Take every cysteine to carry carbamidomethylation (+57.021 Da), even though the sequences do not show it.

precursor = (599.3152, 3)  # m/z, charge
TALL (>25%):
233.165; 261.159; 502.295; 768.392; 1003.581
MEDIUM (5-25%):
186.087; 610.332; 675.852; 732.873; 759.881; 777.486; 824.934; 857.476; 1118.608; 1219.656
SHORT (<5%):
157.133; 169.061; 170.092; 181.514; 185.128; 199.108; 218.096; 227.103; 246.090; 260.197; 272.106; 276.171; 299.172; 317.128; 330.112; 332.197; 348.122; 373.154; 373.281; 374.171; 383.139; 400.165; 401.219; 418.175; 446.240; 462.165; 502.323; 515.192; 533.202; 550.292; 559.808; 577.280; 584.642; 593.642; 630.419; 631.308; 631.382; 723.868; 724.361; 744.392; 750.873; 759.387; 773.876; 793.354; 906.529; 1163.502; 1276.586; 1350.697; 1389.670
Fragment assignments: 260.20 is y2 +LK; 373.28 is y3 +L; 502.32 is y4 +E; 630.42 is y5 +K; 777.49 is y6 +F; 906.53 is y7 +E; 1003.58 is y8 +P; 502.30 is y8^2; 1118.61 is y9 +D; 559.81 is y9^2; 1219.66 is y10 +T; 610.33 is y10^2; 1350.70 is y11 +M; 675.85 is y11^2; 732.87 is y12^2 +N; 768.39 is y13^2 +A; 824.93 is y14^2 +L; 550.29 is y14^3; 261.16 is b2 +FL; 332.20 is b3 +A; 446.24 is b4 +N; 577.28 is b5 +M; 793.35 is b7 +TD; 723.87 is y12-H2O^2; 724.36 is y12-NH3^2; 759.39 is y13-H2O^2; 233.17 is a2; 593.64 is prec-NH3^3; 157.13 is int. LA-CO; 185.13 is int. LA; 186.09 is int. AN; 199.11 is int. PE-CO; 218.10 is int. NM-CO; 227.10 is int. PE; 246.09 is int. NM; 276.17 is int. FK; 299.17 is int. LAN; 317.13 is int. ANM; 330.11 is int. MTD-H2O; 348.12 is int. MTD; 374.17 is int. PEF; 418.18 is int. ANMT; 462.17 is int. NMTD; 631.31 is int. PEFKE; 744.39 is int. PEFKEL
Ranking:
1. FLANMTDPEFKELLK, probability 0.99
Modified residues: none
Theoretical neutral mass: 1794.9226 Da
Cleavages seen: 13 of 14
Organism: Chlamydomonas reinhardtii
Observed mass: 1794.924 Da

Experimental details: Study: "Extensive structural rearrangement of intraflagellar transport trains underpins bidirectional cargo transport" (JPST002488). Species: Chlamydomonas reinhardtii. Conditions of this sample: strain: CC-4422 (dhc1b-3, mt+); genotype: dhc1b-3 temperature-sensitive dynein-2 heavy chain mutant; material: cilia; treatment: 34 °C for 10 hours, in situ DSSO cross-linking; medium: Tris-acetate-phosphate (TAP); extract: DSSO cross-linked peptides, size exclusion chromatography fraction; fraction: SEC C4. Protease: trypsin. The mass spectrometer used for acquisition was Orbitrap Eclipse.